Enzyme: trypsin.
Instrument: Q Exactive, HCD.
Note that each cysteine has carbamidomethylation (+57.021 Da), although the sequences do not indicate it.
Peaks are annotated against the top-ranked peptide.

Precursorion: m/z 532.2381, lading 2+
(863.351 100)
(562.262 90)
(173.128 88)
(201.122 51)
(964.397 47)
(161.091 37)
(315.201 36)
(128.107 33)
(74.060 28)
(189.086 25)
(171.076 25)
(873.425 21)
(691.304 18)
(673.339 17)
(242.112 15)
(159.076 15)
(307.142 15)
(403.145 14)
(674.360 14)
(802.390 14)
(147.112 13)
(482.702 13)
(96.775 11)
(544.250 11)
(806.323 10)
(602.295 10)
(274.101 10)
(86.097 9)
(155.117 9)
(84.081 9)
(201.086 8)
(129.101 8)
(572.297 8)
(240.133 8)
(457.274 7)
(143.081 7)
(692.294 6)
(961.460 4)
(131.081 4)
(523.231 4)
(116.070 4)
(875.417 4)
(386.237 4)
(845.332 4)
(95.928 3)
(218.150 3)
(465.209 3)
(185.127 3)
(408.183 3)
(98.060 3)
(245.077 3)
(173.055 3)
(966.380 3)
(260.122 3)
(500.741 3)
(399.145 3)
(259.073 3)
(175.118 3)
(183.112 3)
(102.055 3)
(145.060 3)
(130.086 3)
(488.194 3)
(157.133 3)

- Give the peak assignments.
  y1 = 147.112, y2 = 307.142, y4 = 465.209, y5 = 562.262, y6 = 691.304, y7 = 806.323, y8 = 863.351, y9 = 964.397, y9^2 = 482.702, b2 = 201.122, y1-H2O = 129.101, y1-NH3 = 130.086, y5-H2O = 544.250, y8-H2O = 845.332, b2-H2O = 183.112, b3-H2O = 240.133, a2 = 173.128, prec-H2O^2 = 523.231, internal TG-CO = 131.081, internal GD-CO = 145.060, internal TG = 159.076, internal GD = 173.055, internal DE = 245.077, internal TGD = 274.101, internal GDEP = 399.145, internal TGDE = 403.145, imm. T = 74.060, imm. K-NH3 = 84.081, imm. E = 102.055

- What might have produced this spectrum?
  {"VTGDEPGTCK": 0.99}
Another precursor seems to contribute: TSAETDAAPAK, charge 2, m/z 531.26; its peaks: b2 = 189.086, y2 = 218.150, b3 = 260.122, y3 = 315.201, y4 = 386.237, y5 = 457.274, y6 = 572.297, y8 = 802.390, y9 = 873.425